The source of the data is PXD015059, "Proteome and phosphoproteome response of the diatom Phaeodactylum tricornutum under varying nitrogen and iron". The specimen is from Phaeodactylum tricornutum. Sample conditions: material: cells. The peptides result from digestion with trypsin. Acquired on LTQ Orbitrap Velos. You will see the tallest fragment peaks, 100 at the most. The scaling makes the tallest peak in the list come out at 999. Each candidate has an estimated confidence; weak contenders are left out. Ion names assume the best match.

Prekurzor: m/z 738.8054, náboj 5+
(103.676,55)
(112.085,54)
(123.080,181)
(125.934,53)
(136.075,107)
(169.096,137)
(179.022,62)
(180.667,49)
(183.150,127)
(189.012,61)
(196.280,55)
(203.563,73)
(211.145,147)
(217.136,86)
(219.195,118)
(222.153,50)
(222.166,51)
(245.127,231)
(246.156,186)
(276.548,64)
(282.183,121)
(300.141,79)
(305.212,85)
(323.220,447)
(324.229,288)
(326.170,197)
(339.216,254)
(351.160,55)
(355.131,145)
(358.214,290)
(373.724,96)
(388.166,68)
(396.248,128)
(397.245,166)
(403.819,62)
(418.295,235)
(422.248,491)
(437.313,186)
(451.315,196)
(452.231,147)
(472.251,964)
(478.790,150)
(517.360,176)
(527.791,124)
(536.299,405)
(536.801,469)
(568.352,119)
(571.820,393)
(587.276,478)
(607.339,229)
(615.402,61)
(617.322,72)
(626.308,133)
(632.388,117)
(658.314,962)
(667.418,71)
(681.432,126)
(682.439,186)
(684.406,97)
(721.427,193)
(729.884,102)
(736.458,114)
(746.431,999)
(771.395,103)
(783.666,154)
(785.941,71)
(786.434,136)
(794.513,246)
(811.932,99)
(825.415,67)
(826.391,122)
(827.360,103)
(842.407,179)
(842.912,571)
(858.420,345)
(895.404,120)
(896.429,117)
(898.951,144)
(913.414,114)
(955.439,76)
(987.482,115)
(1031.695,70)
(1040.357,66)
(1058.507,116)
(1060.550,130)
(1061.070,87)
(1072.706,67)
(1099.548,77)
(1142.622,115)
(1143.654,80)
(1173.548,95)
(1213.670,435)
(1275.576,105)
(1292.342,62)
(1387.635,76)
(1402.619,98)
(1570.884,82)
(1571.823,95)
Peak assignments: {"246.156": "y(2) +AR", "472.251": "y(4) +PE", "587.276": "y(5) +D", "658.314": "y(6) +A", "771.395": "y(7) +I", "858.420": "y(8) +S", "987.482": "y(9) +E", "1058.507": "y(10) +A", "1173.548": "y(11) +N(+0.98)", "1402.619": "y(13) +QT", "842.407": "y(16)^2+ +PAL", "898.951": "y(17)^2+ +L", "1060.550": "y(20)^2+ +PLL", "418.295": "b(1) +(+304.21)-L", "517.360": "b(2) +V", "632.388": "b(3) +D", "746.431": "b(4) +N", "1142.622": "b(8)", "1213.670": "b(9) +A", "1570.884": "b(12) +PFL", "324.229": "int. LPL", "326.170": "int. PLD", "358.214": "int. PFL", "437.313": "int. LPLL", "626.308": "int. PALQTN(+0.98)", "681.432": "int. PFLPLL", "112.085": "Imm-R-NH3", "305.212": "tag ion"}
Best hit: (+304.21)-LVDNPLDAAPFLPLLLPALQTN(+0.98)AESIADPEAR
Posterior probability: 0.70
Close rivals: (+304.21)-LVDNPLDAAPFLPLLLPALQ(+0.98)TNAESIADPEAR - 0.25
The peaks do not settle the modification site.
From protein: ABC transporter domain-containing protein (PHATRDRAFT_27838, B7G0T6); Position in protein: 260-291; Neutral mass: 3688.991 Da